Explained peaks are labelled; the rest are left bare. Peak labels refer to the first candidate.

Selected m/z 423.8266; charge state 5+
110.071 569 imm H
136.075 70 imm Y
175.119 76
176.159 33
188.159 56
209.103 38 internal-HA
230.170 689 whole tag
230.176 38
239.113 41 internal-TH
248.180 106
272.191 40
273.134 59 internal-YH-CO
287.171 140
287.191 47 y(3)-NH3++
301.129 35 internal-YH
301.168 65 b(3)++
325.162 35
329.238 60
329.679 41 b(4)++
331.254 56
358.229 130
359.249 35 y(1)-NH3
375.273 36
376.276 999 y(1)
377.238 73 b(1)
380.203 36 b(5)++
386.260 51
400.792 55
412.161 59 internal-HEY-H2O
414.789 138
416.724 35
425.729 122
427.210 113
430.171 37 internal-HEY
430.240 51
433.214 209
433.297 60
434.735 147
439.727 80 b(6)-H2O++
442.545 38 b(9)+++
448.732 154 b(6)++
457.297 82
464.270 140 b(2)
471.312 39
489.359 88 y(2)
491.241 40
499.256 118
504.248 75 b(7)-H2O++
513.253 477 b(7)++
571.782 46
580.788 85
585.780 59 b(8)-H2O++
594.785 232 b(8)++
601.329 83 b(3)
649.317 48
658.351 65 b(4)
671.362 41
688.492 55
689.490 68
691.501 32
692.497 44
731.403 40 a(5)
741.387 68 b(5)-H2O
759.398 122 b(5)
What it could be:
1. (+229.16)-FSHGTHEYHAETIK(+229.16) | 0.99
Modified residues: a TMT 6/10/11-plex tag on the N-terminus and a TMT 6/10/11-plex tag on K14 | Matched intensity: 65% | Backbone bonds with an ion: 11 of 13 | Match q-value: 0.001 | Protein match: Pyruvate kinase (PKM, A0A0B8S031) | Observed mass: 2114.097 Da | Residues whose order the peaks leave open: A10-T12

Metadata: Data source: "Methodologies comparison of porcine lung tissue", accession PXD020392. The material is from Sus scrofa domesticus. Proteins were subjected to digestion with trypsin. Fragmentation was carried out by HCD, with Orbitrap Fusion Lumos as the instrument.